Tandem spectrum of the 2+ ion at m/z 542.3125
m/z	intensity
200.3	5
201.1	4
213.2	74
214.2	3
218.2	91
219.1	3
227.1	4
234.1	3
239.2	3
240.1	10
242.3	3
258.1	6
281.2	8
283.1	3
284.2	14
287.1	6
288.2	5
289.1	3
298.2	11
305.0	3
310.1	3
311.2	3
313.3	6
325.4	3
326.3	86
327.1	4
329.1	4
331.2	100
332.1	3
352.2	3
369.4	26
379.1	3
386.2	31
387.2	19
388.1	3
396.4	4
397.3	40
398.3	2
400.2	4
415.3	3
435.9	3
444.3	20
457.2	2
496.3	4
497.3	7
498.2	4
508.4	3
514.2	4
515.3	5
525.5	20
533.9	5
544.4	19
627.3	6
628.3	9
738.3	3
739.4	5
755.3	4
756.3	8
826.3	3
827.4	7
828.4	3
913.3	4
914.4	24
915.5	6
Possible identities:
1) AVSAQLQPAAK | confident
Modified residues: none
Molecular formula: C47H82N14O15
Mass error: +1.9 ppm
Share of listed intensity explained: 21%
Bonds covered: 6 of 10
Protein: Polyketide synthase PksN (pksN, O31782)
Position in protein: 2537-2547
Species: Bacillus subtilis
Observed mass: 1082.610 Da
Order taken from the database: A1-S3, P8-A9, A10-K11
Annotation: 218.2 is y2, 240.1 is b3-H2O, 258.1 is b3, 311.2 is b4-H2O, 329.1 is b4, 386.2 is y4, 497.3 is y5-NH3, 514.2 is y5, 627.3 is y6

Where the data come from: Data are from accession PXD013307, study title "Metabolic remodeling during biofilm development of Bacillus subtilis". Taxon: Bacillus subtilis subsp. subtilis NCIB 3610 = ATCC 6051 = DSM 10. Sample conditions: strain: NCIB 3610; material: pellicle biofilm cells; time: 28 h. Digestion enzyme: trypsin. MS2 fragmentation method: HCD. Fragment tolerance: 0.5 m/z.